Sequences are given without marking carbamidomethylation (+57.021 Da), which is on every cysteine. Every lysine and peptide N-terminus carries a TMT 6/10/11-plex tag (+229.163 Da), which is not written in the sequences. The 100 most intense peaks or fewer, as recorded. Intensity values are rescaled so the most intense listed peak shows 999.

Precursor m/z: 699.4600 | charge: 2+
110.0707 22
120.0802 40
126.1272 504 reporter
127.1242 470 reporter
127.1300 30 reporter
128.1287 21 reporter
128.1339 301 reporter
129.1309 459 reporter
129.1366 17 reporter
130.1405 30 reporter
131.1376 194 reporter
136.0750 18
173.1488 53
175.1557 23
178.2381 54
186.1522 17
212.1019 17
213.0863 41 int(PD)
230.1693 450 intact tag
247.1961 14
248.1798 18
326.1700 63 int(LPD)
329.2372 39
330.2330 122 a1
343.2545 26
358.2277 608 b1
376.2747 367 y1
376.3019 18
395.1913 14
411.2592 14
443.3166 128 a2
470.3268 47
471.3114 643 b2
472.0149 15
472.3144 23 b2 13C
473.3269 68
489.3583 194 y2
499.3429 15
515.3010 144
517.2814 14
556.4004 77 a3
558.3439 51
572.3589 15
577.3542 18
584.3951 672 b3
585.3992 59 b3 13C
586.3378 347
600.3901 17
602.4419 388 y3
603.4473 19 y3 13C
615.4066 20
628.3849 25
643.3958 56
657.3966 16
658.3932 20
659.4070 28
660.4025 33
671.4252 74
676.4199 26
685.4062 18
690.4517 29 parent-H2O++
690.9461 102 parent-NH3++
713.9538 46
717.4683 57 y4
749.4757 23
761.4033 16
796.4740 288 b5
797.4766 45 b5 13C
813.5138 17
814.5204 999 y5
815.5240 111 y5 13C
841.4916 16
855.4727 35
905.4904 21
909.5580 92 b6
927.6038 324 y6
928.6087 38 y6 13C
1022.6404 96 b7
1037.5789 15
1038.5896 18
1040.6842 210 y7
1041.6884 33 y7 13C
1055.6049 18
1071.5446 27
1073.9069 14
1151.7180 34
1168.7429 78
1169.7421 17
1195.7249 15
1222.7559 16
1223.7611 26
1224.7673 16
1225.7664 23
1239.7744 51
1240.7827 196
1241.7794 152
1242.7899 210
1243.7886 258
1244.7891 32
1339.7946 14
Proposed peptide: QILPDILK
Match confidence: secure, 99%
Modified residues: only the fixed ones
Formula: C60[13C]8H118N12[15N]2O16
Calculated mass: 1396.9059 Da
Matched intensity: 74%
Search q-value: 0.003
Protein match: Cystathionine beta-synthase (CBS, A0ABI7ZK01)
Position in protein: 314-321
Protein's organism: Felis catus
Observed mass: 1396.905 Da
Termini: one end was not made by the enzyme

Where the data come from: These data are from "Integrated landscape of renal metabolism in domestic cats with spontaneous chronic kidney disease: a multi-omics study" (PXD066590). Sample from Felis catus. Experimental condition: material: kidney cortex. Digestion protease: trypsin. The mass spectrometer was Orbitrap Fusion Lumos.